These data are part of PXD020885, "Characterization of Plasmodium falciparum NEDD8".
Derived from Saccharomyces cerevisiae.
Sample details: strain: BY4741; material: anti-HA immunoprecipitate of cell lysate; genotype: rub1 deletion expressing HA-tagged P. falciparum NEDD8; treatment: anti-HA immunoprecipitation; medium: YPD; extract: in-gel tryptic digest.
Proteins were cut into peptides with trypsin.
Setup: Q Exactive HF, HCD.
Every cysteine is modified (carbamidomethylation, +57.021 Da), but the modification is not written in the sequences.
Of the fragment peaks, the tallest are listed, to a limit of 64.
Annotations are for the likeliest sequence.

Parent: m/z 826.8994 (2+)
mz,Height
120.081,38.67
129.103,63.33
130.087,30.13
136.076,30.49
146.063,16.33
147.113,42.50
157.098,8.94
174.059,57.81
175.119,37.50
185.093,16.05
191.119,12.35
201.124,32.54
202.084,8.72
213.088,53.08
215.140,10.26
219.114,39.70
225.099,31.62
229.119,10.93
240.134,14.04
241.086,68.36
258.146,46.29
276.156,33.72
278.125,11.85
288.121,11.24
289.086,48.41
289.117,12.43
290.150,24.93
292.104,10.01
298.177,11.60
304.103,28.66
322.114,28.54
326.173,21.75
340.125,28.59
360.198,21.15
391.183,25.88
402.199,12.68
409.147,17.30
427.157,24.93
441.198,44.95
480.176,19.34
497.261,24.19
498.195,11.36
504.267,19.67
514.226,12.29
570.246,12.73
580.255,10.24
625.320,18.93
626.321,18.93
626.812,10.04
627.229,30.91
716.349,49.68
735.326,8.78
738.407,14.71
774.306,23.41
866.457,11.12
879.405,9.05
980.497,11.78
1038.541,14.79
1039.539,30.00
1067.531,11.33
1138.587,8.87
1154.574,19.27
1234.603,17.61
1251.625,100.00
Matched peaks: 175.119 -> y1 | 360.198 -> y3 | 497.261 -> y4 | 625.320 -> y5 | 738.407 -> y6 | 866.457 -> y7 | 980.497 -> y8 | 1067.531 -> y9 | 1154.574 -> y10 | 1251.625 -> y11 | 626.321 -> y11²⁺ | 174.059 -> b1 | 289.086 -> b2 | 1234.603 -> y11-NH3 | 146.063 -> a1 | 289.117 -> internal SSN | 298.177 -> internal IPS | 326.173 -> internal DIP | 514.226 -> internal PSSNQ
Peptide: [+42.0106]-MDIPSSNQIQHGQR (very high, 99%)
PTMs: acetylation on the N-terminus
Monoisotopic mass: 1651.7737 Da
Precursor error: +6.4 ppm
Bonds covered: 12 of 13
Protein: Vacuolar cation-transporting ATPase YPK9 (YPK9, Q12697)
Species: Saccharomyces cerevisiae